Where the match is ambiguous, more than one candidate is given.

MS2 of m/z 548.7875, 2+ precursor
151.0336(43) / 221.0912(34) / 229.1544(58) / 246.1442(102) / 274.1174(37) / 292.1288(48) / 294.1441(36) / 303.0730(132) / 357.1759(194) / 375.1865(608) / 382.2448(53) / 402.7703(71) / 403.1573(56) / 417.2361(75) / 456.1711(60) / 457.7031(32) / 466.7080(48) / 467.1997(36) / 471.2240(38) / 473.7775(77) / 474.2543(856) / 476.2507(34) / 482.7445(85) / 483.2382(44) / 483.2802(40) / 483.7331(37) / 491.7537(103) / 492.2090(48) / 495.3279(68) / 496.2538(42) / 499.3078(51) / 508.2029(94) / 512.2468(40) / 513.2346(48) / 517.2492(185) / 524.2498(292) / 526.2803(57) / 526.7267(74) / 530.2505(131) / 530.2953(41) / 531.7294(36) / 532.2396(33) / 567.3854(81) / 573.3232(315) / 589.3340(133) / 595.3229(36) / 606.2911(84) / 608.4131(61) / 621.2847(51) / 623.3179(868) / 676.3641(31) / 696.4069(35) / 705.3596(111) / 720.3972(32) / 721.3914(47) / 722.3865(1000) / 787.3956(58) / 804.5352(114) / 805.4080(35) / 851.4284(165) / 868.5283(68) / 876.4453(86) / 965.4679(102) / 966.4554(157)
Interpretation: FYNVVVENL
Conf.: very strong, 99%
Also possible: n/a
PTMs: none
Error: +0.4 ppm
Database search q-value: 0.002
Protein match: Oncostatin-M-specific receptor subunit beta (OSMR, Q99650)
Position in protein: 467-475
Assignments:
m/z 246.1442: y2
m/z 357.1759: y3-18
m/z 375.1865: y3
m/z 474.2543: y4
m/z 476.2507: YNVV internal
m/z 496.2538: a4
m/z 524.2498: b4
m/z 573.3232: y5
m/z 595.3229: a5
m/z 606.2911: b5-17
m/z 623.3179: b5
m/z 705.3596: b6-17
m/z 722.3865: b6
m/z 851.4284: b7
m/z 965.4679: b8

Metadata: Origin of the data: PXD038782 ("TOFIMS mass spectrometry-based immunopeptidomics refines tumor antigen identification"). Material from Homo sapiens was analysed. Sample conditions: extract: HLA ligand immunoaffinity purification; method: Orbitrap Fusion Lumos DDA. Undigested sample; no protease applied. Fragmentation | CID.